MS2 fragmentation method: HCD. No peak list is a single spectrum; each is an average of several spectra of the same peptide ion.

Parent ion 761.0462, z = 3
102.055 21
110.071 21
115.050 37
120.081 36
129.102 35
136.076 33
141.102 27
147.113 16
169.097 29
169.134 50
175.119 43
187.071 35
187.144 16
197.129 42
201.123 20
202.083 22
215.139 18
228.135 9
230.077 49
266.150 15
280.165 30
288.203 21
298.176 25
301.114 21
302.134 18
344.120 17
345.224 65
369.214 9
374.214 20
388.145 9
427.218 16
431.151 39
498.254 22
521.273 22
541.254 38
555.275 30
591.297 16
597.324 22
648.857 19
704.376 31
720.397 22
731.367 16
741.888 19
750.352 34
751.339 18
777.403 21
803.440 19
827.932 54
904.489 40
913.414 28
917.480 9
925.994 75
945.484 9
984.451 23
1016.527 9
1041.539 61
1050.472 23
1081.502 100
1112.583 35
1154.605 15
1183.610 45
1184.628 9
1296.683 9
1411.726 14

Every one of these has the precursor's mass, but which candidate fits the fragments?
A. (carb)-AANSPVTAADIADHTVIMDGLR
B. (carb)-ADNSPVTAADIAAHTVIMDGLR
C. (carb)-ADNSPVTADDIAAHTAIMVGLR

(carb)-ADNSPVTAADIAAHTVIMDGLR (B). The b and y ion matches total 10 for A, 22 for B and 11 for C.

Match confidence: 99%
Annotated peaks: {"Imm-H": 110.07, "b1": 115.05, "int. PV-CO": 169.13, "y1": 175.12, "int. AD": 187.07, "int. PV": 197.13, "int. VT": 201.12, "a2": 202.08, "b2": 230.08, "int. PVT-H2O": 280.17, "y2": 288.20, "int. PVT": 298.18, "b3": 344.12, "y3": 345.22, "int. PVTA": 369.21, "b4": 431.15, "y9²⁺": 521.27, "int. PVTAAD": 555.28, "y5": 591.30, "y12²⁺": 648.86, "y6": 704.38, "y14²⁺": 741.89, "y15²⁺": 777.40, "y7": 803.44, "y16²⁺": 827.93, "y8": 904.49, "y18-NH3²⁺": 917.48, "y18²⁺": 925.99, "y9": 1041.54, "y10": 1112.58, "y11": 1183.61, "y11 13C": 1184.63, "y12": 1296.68, "y13": 1411.73}